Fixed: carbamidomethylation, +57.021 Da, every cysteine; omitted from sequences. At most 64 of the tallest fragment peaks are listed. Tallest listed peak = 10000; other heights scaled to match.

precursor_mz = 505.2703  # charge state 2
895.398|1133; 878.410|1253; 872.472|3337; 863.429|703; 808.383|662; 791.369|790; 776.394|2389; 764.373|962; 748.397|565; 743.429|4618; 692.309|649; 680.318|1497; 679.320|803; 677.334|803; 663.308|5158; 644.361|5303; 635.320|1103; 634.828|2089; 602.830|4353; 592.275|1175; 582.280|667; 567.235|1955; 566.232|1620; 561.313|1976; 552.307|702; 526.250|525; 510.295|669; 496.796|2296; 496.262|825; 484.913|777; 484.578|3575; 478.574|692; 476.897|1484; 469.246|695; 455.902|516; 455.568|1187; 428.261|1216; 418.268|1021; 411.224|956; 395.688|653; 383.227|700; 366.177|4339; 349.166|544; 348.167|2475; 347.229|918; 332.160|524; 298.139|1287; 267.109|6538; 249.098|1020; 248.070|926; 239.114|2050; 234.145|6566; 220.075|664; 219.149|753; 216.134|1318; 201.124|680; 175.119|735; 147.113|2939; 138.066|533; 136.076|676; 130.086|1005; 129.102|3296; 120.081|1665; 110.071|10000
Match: HEVPEAISK
Confidence: very high, 99%
Formula: C44H72N12O15
Theoretical neutral mass: 1008.5240 Da
Intensity explained: 61%
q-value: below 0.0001
Precursor neutral mass: 1008.526 Da
Stretches of unproven order: P4-E5
Interpreted peaks:
- 110.071: immonium H
- 129.102: y1-H2O
- 130.086: y1-NH3
- 147.113: y1
- 201.124: y4-NH3++
- 216.134: y2-H2O
- 234.145: y2
- 239.114: a2
- 249.098: b2-H2O
- 267.109: b2
- 298.139: internal PEA
- 332.160: b6++
- 347.229: y3
- 348.167: b3-H2O
- 366.177: b3
- 411.224: internal PEAI
- 418.268: y4
- 496.262: parent-H2O++
- 592.275: b5
- 644.361: y6
- 663.308: b6
- 743.429: y7
- 748.397: a7
- 776.394: b7
- 863.429: b8
- 872.472: y8

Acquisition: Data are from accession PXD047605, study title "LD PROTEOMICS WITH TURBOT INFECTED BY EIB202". The sample under study is from Scophthalmus maximus. For digestion, trypsin was used. The mass spectrometer used was Q Exactive HF, with HCD as the fragmentation method.